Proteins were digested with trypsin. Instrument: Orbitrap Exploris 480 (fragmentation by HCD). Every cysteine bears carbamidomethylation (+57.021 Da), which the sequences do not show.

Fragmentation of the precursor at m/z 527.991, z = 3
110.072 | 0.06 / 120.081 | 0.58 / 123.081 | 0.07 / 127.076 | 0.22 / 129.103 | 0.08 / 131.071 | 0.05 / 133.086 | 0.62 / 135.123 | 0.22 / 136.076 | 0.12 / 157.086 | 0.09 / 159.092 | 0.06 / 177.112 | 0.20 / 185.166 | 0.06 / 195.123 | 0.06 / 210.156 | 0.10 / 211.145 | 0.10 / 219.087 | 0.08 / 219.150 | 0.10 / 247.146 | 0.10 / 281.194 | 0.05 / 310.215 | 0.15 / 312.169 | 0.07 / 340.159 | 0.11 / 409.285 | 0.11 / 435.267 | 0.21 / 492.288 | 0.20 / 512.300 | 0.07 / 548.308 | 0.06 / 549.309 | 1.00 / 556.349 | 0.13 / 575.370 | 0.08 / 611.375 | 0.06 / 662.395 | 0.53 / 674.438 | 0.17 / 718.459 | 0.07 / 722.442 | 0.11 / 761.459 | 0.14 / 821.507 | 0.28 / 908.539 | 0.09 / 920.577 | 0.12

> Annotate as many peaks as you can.
immonium F: 120.081
y1-H2O: 135.123
y2: 210.156
int PL: 211.145
int VF-CO: 219.150
int VF: 247.146
y3: 281.194
int PLV: 310.215
int PLVV: 409.285
y5: 435.267
y6: 492.288
y7: 549.309
int PLVVF: 556.349
b5: 575.370
y8: 662.395
b6: 674.438
y9: 761.459
b7: 821.507
y10: 908.539
b8: 920.577

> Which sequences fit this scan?
MK(+6)PLVVFVLGGPGAGK(+6)
Conf.: 99%

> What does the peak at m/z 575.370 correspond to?
Assignment for m/z 575.370: b5, i.e. the first 5 residues (MKPLV), charge 1+.

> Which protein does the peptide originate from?
UMP-CMP kinase (Cmpk1, Q9DBP5), residues 1 to 16.